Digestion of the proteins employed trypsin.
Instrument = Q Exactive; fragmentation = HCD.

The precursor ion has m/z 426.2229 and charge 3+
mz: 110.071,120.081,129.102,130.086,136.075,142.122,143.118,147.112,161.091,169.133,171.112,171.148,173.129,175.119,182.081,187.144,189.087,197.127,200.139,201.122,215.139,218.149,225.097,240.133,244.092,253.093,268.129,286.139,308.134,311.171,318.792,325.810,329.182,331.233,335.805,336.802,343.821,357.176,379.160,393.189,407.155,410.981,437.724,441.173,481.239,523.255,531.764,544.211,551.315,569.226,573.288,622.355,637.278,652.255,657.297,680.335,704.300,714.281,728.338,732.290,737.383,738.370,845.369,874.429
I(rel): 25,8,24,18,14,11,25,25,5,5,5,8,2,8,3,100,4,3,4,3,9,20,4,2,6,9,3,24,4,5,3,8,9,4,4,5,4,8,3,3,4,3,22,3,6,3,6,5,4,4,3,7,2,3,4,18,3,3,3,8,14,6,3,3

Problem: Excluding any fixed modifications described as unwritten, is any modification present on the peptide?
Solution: No modification to report.

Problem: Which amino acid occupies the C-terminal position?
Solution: Lysine, symbol K.

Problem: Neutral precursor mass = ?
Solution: M = (m/z − 1.00728) × 3 = 1275.647 Da.

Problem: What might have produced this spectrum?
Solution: {"TITSHDAGYIAK": "99%"}

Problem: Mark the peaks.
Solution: 187.144 = a2; 147.112 = y1; 110.071 = imm. H; 129.102 = y1-H2O; 437.724 = y8(2+); 218.149 = y2; 130.086 = y1-NH3; 136.075 = imm. Y; 737.383 = y7; 215.139 = b2; 253.093 = internal HD; 622.355 = y6; 244.092 = internal DAG; 481.239 = y9(2+); 531.764 = y10(2+); 161.091 = internal TS-CO; 407.155 = internal DAGY; 225.097 = internal SH; 200.139 = y2-H2O; 189.087 = internal TS; 551.315 = y5; 331.233 = y3; 201.122 = y2-NH3; 441.173 = internal TSHD; 523.255 = y10-NH3(2+); 197.127 = b2-H2O

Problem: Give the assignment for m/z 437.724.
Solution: That peak, m/z 437.724, is y8(2+): the last 8 residues (HDAGYIAK), charge 2+.

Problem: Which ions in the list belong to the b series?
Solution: b2.

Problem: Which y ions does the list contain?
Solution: y1, y2, y3, y5, y6, y7, y8, y9 and y10.